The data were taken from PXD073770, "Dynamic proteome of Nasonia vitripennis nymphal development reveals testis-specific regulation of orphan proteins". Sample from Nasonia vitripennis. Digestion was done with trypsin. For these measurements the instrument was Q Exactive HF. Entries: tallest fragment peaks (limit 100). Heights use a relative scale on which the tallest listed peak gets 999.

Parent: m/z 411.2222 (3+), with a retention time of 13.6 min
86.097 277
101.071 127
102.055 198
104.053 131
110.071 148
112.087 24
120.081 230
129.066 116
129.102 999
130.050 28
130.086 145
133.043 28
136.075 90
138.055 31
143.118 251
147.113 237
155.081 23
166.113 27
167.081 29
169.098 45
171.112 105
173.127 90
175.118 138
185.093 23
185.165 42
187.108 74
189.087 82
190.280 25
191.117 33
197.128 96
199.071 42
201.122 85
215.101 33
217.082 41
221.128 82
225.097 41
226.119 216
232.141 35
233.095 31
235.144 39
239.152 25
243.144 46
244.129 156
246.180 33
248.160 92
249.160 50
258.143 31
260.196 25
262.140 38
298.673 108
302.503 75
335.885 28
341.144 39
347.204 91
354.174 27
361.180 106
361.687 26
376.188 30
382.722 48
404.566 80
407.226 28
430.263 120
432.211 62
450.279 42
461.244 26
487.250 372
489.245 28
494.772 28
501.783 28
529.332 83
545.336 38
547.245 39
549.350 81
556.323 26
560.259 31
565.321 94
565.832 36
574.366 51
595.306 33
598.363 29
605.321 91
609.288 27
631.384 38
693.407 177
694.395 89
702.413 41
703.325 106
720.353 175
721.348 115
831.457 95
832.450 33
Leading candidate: KTVTVSEPQDK (99%)
Modified residues: none; Molecular formula: C52H90N14O20; Monoisotopic mass: 1230.6456 Da; Bond coverage: 5 of 10; Source protein: Enoyl reductase (ER) domain-containing protein (100120535, A0A7M7QYC9); Species: Nasonia vitripennis; Measured neutral mass: 1230.645 Da
Peak assignments:
y1 147.113
y2 262.140
y4 487.250
y4^2 244.129
y6 703.325
b4 430.263
b5 529.332
y1-18 129.102
y1-17 130.086
imm Q 101.071
imm E 102.055